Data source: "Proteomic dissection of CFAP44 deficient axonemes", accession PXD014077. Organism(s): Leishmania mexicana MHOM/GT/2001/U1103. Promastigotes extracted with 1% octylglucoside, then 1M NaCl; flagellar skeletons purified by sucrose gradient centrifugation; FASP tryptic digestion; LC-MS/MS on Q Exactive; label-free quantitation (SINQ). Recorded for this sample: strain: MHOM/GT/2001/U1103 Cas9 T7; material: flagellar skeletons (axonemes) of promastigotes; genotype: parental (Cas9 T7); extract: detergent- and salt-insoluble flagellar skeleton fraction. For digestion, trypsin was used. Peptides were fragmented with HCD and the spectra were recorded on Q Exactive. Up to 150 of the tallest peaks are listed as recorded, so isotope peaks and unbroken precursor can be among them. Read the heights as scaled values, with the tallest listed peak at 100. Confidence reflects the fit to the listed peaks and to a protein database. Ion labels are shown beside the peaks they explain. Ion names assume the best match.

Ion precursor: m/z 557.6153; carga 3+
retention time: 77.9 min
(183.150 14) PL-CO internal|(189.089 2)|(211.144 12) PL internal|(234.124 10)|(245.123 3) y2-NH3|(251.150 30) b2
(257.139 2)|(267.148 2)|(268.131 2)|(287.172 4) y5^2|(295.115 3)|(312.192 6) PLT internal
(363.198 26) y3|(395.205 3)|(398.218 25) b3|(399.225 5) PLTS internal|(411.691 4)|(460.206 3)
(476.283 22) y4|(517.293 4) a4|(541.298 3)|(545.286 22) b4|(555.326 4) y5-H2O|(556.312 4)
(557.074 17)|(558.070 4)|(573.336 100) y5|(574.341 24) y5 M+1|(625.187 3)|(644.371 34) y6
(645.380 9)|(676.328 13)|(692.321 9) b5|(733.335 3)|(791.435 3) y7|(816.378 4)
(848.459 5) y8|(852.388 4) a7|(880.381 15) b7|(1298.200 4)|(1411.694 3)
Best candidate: LHFFM[+15.9949]MGFAPLTSR
Match probability: 65%
Competing matches: LHFFMM[+15.9949]GFAPLTSR (prob. 25%)
The site of the modification is ambiguous.
Measured neutral mass: 1669.824 Da